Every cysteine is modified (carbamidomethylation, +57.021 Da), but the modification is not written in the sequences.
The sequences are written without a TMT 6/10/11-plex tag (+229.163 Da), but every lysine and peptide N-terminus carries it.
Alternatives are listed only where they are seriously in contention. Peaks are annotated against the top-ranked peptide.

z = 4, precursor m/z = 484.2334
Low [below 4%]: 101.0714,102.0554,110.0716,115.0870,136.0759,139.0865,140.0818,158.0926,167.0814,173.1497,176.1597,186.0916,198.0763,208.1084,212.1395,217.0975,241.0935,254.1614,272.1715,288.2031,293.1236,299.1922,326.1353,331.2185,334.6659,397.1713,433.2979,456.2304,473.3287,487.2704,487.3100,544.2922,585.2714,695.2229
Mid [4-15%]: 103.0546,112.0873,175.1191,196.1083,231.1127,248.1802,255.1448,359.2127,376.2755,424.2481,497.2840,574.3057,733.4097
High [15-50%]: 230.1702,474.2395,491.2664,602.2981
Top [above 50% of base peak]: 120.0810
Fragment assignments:
- y1 +R, 175.1191
- y2 +P, 272.1715
- y4 +PQ, 497.2840
- y7 2+ +PPR, 424.2481
- b1 +E, 359.2127
- b2 +D, 474.2395
- b3 +Q, 602.2981
- y1-NH3, 158.0926
- y2-H2O, 254.1614
- y2-NH3, 255.1448
- y6-NH3, 733.4097
- y9-H3PO4 2+, 487.2704
- y10-H3PO4 2+, 544.2922
- b2-H2O, 456.2304
- b3-NH3, 585.2714
- a1, 331.2185
- a3, 574.3057
- imm Q, 101.0714
- imm E, 102.0554
- imm R-NH3, 112.0873
- imm F, 120.0810
- tag ion, 230.1702
Rank 1: EDQFNGS(ph)PPRPQPR, probability 99%
Elemental formula: C77[13C]4H126N24[15N]O28P; Bond coverage: 7 of 13; Species: Homo sapiens; Stretches of unproven order: F4-S7, P8-R10, P11-Q12

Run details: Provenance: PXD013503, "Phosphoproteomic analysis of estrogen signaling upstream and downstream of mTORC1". The material is from Homo sapiens. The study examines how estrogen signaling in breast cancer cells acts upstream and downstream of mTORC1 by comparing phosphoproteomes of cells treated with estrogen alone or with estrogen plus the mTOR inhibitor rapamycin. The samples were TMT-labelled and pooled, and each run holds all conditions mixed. The sample: strain: MCF-7; material: cells; mixed conditions: estrogen; estrogen plus rapamycin. The instrument was Q Exactive.